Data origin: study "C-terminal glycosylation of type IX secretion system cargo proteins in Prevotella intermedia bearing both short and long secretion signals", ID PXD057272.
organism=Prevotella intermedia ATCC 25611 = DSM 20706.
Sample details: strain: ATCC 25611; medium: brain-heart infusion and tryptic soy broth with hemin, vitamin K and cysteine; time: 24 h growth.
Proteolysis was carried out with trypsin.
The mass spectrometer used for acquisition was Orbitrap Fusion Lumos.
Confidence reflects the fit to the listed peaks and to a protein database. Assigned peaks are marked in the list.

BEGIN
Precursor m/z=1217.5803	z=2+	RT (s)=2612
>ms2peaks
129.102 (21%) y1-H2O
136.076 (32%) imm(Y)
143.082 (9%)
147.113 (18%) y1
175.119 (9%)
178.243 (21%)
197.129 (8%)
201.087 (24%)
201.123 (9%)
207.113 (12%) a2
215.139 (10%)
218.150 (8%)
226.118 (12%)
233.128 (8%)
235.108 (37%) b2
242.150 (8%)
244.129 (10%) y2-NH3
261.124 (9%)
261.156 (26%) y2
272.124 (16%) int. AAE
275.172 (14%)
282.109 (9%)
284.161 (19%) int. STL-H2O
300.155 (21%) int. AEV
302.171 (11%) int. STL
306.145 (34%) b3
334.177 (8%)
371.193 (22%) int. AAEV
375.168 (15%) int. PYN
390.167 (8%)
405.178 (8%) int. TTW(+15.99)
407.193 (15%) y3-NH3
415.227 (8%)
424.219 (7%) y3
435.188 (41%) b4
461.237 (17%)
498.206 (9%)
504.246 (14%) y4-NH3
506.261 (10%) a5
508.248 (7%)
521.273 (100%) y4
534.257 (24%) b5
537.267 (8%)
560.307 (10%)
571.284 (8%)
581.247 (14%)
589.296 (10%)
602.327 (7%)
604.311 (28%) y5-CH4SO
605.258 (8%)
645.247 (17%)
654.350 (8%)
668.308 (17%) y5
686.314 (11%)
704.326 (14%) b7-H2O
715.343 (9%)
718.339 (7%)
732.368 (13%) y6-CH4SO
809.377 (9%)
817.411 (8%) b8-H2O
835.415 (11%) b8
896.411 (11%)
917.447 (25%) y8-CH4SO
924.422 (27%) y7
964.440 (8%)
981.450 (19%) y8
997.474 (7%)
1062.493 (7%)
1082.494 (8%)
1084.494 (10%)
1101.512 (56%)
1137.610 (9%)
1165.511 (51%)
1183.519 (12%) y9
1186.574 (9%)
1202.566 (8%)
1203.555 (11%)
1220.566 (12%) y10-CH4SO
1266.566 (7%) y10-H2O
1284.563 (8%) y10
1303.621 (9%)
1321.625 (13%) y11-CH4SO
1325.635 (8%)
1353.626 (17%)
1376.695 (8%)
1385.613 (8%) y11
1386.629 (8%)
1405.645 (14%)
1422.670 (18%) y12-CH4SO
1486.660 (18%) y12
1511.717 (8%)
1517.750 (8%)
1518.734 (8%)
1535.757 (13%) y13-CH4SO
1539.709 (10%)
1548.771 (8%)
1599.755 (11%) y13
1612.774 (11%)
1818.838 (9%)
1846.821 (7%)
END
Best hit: YAAEVSTLLTTTW(+15.99)GQQM(+15.99)PYNK
Confidence: 90%
Mods: oxidation on W13 and oxidation on M17 | Molecular formula: C108H164N26O36S | Precursor error: -2.5 ppm | Observed mass: 2433.146 Da | Order taken from the database: Y1-A2, S6-L8